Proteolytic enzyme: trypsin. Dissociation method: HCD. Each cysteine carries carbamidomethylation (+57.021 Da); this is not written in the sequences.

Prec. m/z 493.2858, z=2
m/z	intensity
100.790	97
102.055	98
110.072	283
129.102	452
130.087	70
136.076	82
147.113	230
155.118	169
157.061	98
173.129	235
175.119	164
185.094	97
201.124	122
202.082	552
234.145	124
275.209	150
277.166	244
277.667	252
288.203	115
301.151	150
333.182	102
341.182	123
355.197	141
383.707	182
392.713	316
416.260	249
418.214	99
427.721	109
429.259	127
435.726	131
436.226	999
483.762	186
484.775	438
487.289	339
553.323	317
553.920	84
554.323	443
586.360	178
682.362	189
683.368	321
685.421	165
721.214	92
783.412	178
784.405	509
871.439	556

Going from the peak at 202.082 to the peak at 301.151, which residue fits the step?
The separation is 99.069, consistent with valine (V) at residue mass 99.068.

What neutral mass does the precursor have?
By the relation M = (m/z − 1.00728) × 2, M is 984.557 Da.

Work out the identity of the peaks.
202.082 b2, 129.102 y1-H2O, 484.775 parent-NH3^2+, 487.289 y4, 147.113 y1, 586.360 y5, 685.421 y6, 301.151 b3, 275.209 y2, 341.182 int PDK, 130.087 y1-NH3

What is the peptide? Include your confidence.
SNVVVPDKK [99%]